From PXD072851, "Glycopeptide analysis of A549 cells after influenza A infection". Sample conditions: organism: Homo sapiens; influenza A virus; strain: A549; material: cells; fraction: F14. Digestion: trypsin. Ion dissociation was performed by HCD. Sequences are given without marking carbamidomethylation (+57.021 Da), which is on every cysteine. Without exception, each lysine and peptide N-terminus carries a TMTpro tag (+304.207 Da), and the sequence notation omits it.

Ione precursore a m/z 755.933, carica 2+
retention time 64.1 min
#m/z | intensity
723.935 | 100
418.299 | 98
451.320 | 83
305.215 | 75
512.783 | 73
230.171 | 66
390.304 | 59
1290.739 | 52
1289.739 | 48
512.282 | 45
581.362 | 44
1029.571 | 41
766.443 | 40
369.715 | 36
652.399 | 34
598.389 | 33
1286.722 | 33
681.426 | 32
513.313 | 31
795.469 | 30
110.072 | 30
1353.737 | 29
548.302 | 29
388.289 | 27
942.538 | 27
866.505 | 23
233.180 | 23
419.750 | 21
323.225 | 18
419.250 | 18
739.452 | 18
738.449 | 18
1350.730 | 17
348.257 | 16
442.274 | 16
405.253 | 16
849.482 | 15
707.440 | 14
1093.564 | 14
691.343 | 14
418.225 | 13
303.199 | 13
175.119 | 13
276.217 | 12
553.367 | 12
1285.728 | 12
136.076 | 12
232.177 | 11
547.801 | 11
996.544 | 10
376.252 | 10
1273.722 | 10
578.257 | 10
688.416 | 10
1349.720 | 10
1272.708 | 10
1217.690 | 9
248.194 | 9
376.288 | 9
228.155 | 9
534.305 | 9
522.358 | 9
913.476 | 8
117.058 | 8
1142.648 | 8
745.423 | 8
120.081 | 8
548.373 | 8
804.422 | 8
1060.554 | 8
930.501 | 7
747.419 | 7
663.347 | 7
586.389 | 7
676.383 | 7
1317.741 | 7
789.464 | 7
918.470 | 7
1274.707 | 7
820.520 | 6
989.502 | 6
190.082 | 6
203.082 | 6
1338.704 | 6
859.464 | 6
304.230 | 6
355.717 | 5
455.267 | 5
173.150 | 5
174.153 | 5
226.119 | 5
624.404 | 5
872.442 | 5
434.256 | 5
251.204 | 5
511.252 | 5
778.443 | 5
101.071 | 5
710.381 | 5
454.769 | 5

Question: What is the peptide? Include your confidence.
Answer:
* IYANM(ox)FK (prob. 0.99)

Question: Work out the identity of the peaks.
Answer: 451.320: y1; 598.389: y2; 745.423: y3; 859.464: y4; 930.501: y5; 1093.564: y6; 418.299: b1; 581.362: b2; 652.399: b3; 766.443: b4; 913.476: b5; 1060.554: b6; 681.426: y3-64; 795.469: y4-64; 866.505: y5-64; 1029.571: y6-64; 849.482: b5-64; 996.544: b6-64; 390.304: a1; 553.367: a2; 624.404: a3; 738.449: a4; 723.935: precursor-64(2+); 747.419: precursor-17(2+); 120.081: immonium F; 136.076: immonium Y; 305.215: tag ion

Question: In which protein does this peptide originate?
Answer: Peptidyl-prolyl cis-trans isomerase FKBP5 (FKBP5, Q13451, Homo sapiens), residues 408 to 414.